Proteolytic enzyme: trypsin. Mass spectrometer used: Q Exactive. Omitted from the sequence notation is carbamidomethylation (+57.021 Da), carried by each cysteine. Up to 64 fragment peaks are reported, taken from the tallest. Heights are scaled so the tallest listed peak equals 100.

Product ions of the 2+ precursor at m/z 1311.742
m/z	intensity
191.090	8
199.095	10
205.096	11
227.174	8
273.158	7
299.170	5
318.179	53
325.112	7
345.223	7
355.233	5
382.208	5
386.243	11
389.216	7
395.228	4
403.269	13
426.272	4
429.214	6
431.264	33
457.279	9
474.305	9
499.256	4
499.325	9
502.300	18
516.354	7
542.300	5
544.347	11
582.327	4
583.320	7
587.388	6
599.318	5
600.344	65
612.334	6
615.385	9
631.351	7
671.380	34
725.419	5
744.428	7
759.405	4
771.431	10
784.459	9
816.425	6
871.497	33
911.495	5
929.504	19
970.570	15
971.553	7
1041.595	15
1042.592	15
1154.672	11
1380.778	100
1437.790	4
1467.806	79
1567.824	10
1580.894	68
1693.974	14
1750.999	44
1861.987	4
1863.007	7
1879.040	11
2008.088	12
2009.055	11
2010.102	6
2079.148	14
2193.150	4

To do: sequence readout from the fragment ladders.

The neutral mass calculated from the precursor m/z 1311.742 and charge 2+ is 2621.469 Da.

We read the y series from the C-terminus, starting from water plus a proton (19.018):
y(n) 345.223: +326.205 = a gap, not read here
y(n) 600.344: +255.121 = a gap, not read here
y(n) 671.380: +71.036 = A
y(n) 784.459: +113.079 = L/I
y(n) 871.497: +87.038 = S
y(n) 970.570: +99.073 = V
y(n) 1041.595: +71.025 = A
y(n) 1154.672: +113.077 = L/I
y(n) 1380.778: +226.106 = a mass that would fit E + P
y(n) 1467.806: +87.028 = S
y(n) 1580.894: +113.088 = L/I
y(n) 1693.974: +113.080 = L/I
y(n) 1750.999: +57.025 = G
y(n) 1879.040: +128.041 = Q
y(n) 2008.088: +129.048 = E
Between the last y ion and the whole peptide (MH+): 614.39 = a gap, not read here

b series, N-terminal end first, starting from the mass of a proton (1.007):
b2 205.096: +204.089 = a mass that would fit F + G
b3 318.179: +113.083 = L/I
b4 431.264: +113.085 = L/I
b5 544.347: +113.083 = L/I
b6 615.385: +71.038 = A
b7 744.428: +129.043 = E
b9 929.504: +185.076 = a mass that would fit A + N, or G + Q
b10 1042.592: +113.088 = L/I

These steps get as far as [204.089]LLLAEQGLLS[226.106]LAVSLA[255.121][326.205], leaving the gaps open. Each L may be isoleucine.

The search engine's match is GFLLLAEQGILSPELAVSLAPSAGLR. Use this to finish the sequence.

204.089 Da is GF, whose residues add up to 204.090.
226.106 Da is PE, whose residues add up to 226.095.
255.121 Da is PSA, whose residues add up to 255.122.
326.205 Da is GLR, whose residues add up to 326.207.
The whole peptide comes to 2621.479 Da, against 2621.469 measured.

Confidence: firm
Explained peaks:
y3 345.223
y6 600.344
y7 671.380
y8 784.459
y9 871.497
y10 970.570
y11 1041.595
y12 1154.672
y14 1380.778
y15 1467.806
y16 1580.894
y17 1693.974
y18 1750.999
y19 1879.040
y20 2008.088
y21 2079.148
b2 205.096
b3 318.179
b4 431.264
b5 544.347
b6 615.385
b7 744.428
b9 929.504
b10 1042.592
y6-H2O 582.327
y6-NH3 583.320
b9-H2O 911.495
a4 403.269
a5 516.354
a6 587.388
internal LL 227.174
internal QGI 299.170